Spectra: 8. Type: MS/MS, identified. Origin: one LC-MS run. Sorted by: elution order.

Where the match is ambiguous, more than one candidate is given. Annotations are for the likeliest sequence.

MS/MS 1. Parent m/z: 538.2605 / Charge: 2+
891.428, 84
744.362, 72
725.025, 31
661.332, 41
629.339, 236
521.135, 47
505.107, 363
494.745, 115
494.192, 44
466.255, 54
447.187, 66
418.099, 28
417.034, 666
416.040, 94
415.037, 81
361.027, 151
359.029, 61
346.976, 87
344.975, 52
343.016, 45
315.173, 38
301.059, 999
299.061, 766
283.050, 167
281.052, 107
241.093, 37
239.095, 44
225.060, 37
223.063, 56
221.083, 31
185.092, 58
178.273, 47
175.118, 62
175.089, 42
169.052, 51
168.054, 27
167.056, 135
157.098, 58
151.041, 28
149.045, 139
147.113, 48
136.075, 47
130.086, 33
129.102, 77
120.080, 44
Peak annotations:
120.080 imm(F)
157.098 a2
175.118 y1
185.092 b2
315.173 y5²⁺
447.187 b4
494.745 y8²⁺
629.339 y5
744.362 y6
891.428 y7
Leading candidate: SPFDPDNKR, probability 0.90
Formula: C46H70N14O16
Monoisotopic mass: 1074.5094 Da
Bonds covered: 5 of 8
Taxon: Mus musculus
Observed mass: 1074.506 Da
Order not shown by the fragments: P5-K8

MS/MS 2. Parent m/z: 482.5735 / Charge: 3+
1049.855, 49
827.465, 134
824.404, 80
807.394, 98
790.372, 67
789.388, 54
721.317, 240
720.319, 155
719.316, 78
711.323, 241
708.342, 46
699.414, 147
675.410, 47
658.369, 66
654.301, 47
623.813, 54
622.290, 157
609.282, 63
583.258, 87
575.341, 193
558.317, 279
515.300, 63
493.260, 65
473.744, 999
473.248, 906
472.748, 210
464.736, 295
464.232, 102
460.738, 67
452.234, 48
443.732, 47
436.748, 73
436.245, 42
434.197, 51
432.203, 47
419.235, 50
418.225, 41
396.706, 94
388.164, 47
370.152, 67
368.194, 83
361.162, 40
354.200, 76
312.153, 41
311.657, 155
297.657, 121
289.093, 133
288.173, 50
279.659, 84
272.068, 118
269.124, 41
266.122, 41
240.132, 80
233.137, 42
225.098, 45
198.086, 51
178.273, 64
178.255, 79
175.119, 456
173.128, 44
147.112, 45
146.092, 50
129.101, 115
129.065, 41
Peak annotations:
175.119 y1
311.657 b5²⁺
368.194 b6²⁺
396.706 b7²⁺
493.260 b4
583.258 y4
623.813 y10²⁺
654.301 y5
711.323 y6
807.394 y7-NH3
824.404 y7
Leading candidate: AQRHELGANMYR, probability 0.99
Formula: C60H96N22O18S
Monoisotopic mass: 1444.6994 Da
Bonds covered: 7 of 11
Taxon: Mus musculus
Observed mass: 1444.699 Da
Order not shown by the fragments: A1-Q2, R3-H4, N9-Y11

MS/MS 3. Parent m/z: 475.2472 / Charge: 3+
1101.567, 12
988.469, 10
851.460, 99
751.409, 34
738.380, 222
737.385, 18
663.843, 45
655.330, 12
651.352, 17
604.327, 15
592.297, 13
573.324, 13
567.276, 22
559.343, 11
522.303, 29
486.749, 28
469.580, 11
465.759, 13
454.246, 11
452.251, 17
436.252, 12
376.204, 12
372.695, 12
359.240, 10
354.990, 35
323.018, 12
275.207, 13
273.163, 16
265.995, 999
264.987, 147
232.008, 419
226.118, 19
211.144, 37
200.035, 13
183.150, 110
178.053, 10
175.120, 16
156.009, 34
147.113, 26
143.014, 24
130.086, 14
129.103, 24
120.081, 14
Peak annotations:
120.081 imm(F)
129.103 y1-H2O
130.086 y1-NH3
147.113 y1
372.695 b7²⁺
436.252 b4
452.251 y4
469.580 precursor-NH3³⁺
486.749 b9²⁺
567.276 y5
573.324 b5
655.330 y12-NH3²⁺
663.843 y12²⁺
737.385 y7
988.469 y9
1101.567 y10
Leading candidate: PPQLHNGLDFSAK, probability 0.90
Formula: C64H98N18O19
Monoisotopic mass: 1422.7256 Da
Bonds covered: 9 of 12
Taxon: Mus musculus
Observed mass: 1422.720 Da
Order not shown by the fragments: P2-Q3, F10-A12

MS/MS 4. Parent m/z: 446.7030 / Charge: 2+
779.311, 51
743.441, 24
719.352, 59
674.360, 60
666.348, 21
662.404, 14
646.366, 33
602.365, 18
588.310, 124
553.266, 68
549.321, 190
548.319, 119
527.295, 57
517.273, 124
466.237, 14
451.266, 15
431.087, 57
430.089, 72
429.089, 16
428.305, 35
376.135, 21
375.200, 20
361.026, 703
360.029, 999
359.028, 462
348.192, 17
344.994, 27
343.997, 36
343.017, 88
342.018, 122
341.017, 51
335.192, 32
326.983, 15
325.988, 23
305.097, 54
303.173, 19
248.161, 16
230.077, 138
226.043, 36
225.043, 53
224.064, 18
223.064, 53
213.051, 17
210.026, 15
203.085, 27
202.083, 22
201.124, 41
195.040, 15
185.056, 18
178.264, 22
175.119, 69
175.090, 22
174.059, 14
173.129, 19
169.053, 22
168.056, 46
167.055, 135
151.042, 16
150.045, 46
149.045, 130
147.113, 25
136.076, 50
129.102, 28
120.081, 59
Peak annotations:
174.059 b1
175.119 y1
305.097 b2
375.200 y3
376.135 b3
517.273 y5
588.310 y6
719.352 y7
Leading candidate: (ac)-MMAAAAER, probability 0.90
Formula: C35H61N11O12S2
Monoisotopic mass: 891.3943 Da
Bonds covered: 5 of 7
Taxon: Mus musculus
Observed mass: 891.391 Da
Order not shown by the fragments: A6-E7
Looks chimeric with: ERIQFLSMSTK (3+, m/z 447.24): y1 147.113, y2 248.161, y3 335.192, y4 466.237, b4 527.295, y5 553.266, y6 666.348, b5 674.360

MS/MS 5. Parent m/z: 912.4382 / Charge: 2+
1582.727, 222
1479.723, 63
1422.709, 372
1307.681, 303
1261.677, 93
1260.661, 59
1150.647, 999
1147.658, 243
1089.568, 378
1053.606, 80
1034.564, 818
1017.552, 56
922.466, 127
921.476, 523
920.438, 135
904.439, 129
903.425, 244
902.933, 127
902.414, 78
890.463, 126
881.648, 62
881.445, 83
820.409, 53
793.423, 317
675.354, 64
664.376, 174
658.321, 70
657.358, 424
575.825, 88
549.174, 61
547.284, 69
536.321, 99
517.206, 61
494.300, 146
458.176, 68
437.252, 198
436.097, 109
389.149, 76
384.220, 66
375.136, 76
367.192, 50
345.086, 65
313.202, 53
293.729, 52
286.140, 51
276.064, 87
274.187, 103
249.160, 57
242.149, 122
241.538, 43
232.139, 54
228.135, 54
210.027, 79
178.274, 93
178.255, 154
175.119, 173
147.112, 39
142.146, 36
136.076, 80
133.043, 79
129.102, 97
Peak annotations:
133.043 imm(C(cam))
136.076 imm(Y)
175.119 y1
228.135 internal-QV
242.149 b3
274.187 y2
276.064 internal-C(cam)D
375.136 internal-VC(cam)D
389.149 internal-DC(cam)I
436.097 internal-C(cam)DC(cam)
437.252 y3
517.206 b5
536.321 y4
664.376 y5
793.423 y6
903.425 precursor-H2O²⁺
904.439 y7-NH3
921.476 y7
1017.552 y8-NH3
1034.564 y8
1147.658 y9
1307.681 y10
1422.709 y11
1582.727 y12
Leading candidate: AAVC(cam)DC(cam)ILQEQVYVR, probability 0.99
Formula: C77H126N22O25S2
Monoisotopic mass: 1822.8706 Da
Bonds covered: 12 of 14
Taxon: Mus musculus
Observed mass: 1822.862 Da
Order not shown by the fragments: A1-V3

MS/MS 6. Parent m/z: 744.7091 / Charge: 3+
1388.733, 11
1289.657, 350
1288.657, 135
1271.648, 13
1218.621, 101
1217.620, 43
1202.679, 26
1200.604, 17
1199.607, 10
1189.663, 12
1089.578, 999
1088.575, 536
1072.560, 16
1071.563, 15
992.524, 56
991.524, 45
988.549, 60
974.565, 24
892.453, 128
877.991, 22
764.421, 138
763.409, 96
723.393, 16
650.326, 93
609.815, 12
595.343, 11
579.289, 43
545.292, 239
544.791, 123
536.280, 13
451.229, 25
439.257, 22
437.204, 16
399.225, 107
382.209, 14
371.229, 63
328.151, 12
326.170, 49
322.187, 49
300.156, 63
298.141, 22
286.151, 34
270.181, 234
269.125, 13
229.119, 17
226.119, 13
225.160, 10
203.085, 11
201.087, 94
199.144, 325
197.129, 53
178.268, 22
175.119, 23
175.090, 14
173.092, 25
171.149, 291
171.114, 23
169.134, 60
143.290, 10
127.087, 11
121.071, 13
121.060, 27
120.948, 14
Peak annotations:
175.090 a2
203.085 b2
439.257 y8²⁺
595.343 y11²⁺
764.421 y14²⁺
877.991 y17²⁺
974.565 y9
1189.663 y11
Leading candidate: MADC(cam)GGLPQISQPAKLAEAFK, probability 0.90
Formula: C97H158N26O30S2
Monoisotopic mass: 2231.1079 Da
Bonds covered: 6 of 20
Taxon: Mus musculus
Observed mass: 2231.105 Da
Order not shown by the fragments: M1-A2, D3-C4, G5-L7, P8-I10, S11-Q12, A14-K21

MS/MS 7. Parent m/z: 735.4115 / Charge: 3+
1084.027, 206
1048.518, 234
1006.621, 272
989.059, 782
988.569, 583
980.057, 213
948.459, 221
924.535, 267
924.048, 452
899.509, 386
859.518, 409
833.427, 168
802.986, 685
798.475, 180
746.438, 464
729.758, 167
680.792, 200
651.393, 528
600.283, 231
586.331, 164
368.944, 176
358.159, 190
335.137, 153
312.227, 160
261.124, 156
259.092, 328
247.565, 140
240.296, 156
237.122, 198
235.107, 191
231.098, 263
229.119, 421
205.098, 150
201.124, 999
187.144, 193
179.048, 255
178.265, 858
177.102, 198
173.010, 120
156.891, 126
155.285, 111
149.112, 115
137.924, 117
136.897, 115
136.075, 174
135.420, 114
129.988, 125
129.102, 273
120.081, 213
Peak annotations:
201.124 a2
229.119 b2
231.098 internal-EE-CO
259.092 internal-EE
358.159 b3
600.283 b5
651.393 y6
746.438 y14²⁺
802.986 y15²⁺
859.518 y16²⁺
924.048 y17²⁺
980.057 y18-NH3²⁺
988.569 y18²⁺
1006.621 y10
Leading candidate: DIEEIIDELKAGKVPKPGPR, probability 0.90
Formula: C98H166N26O31
Monoisotopic mass: 2203.2212 Da
Bonds covered: 7 of 19
Taxon: Mus musculus
Observed mass: 2203.213 Da
Order not shown by the fragments: D1-I2, D7-K10, A11-V14, P15-R20

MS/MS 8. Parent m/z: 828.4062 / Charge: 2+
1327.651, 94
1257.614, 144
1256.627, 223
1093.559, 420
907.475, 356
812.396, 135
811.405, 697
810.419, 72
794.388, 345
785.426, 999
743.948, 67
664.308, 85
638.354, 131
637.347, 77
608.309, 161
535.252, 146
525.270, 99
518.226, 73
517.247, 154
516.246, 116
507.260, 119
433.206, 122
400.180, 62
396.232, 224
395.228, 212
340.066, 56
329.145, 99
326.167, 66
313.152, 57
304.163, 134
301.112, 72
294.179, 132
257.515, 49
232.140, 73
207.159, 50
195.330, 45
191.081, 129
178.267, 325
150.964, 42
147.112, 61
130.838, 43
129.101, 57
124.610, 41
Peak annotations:
232.140 y2
301.112 internal-DNA
329.145 b3
400.180 b4
507.260 y4
608.309 y5
794.388 y6
907.475 y7
1093.559 y8
1256.627 y9
1327.651 y10
Leading candidate: VDNAYWLWTFQGR, probability 0.90
Formula: C79H106N20O20
Monoisotopic mass: 1654.7892 Da
Bonds covered: 8 of 12
Taxon: Mus musculus
Observed mass: 1654.798 Da
Order not shown by the fragments: V1-N3, F10-Q11, G12-R13

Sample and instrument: The material is from Mus musculus. 80S monosomes isolated; proteins extracted in urea buffer, trypsin digested, desalted on tC18 Sep-Pak; nanoLC (Easy-nLC 1200, PepMap C18 trap and 25 cm analytical column) coupled to Orbitrap Fusion Lumos. Sample conditions: material: kidney; time: adult; extract: 80S ribosome (monosome) proteins. enzyme=trypsin. Fragmentation: HCD; instrument: Orbitrap Fusion Lumos.